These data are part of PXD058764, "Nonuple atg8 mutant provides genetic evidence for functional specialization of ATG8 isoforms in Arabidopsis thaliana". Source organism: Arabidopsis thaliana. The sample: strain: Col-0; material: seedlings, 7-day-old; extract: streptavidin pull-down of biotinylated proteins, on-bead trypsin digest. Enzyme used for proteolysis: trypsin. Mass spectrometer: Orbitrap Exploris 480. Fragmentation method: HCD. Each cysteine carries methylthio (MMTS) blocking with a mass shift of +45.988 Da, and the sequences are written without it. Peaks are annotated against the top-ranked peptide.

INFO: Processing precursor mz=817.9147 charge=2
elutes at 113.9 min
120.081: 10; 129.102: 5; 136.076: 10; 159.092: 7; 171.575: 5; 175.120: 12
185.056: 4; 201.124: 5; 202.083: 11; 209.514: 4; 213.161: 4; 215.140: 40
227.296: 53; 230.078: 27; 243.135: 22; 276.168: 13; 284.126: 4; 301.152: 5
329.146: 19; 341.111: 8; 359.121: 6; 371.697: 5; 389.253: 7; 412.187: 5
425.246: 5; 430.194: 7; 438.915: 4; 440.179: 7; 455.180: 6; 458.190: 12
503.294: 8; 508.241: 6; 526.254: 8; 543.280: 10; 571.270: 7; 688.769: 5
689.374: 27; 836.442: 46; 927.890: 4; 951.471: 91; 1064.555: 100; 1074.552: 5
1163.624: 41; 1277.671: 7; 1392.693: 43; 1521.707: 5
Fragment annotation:
175.120  y1
276.168  y2
389.253  y3
503.294  y4
689.374  y5
836.442  y6
951.471  y7
1064.555  y8
1163.624  y9
1277.671  y10
1392.693  y11
243.135  b2
571.270  b5
455.180  b4-NH3
215.140  a2
543.280  a5
202.083  internal N[Deamidated]N-CO
213.161  internal VI
230.078  internal N[Deamidated]N
329.146  internal N[Deamidated]NV
341.111  internal EN[Deamidated]N-H2O
359.121  internal EN[Deamidated]N
458.190  internal EN[Deamidated]NV
120.081  imm. F
159.092  imm. W
Peptide matches: {"LEN[Deamidated]NVIDFWNITR": "good", "LENN[Deamidated]VIDFWNITR": "speculative"}
Localization is not certain.
Modifications: deamidation on N3; Elemental formula: C74H111N19O23; Calculated monoisotopic mass: 1633.8100 Da; Matched intensity: 78%; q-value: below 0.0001; Precursor neutral mass: 1633.815 Da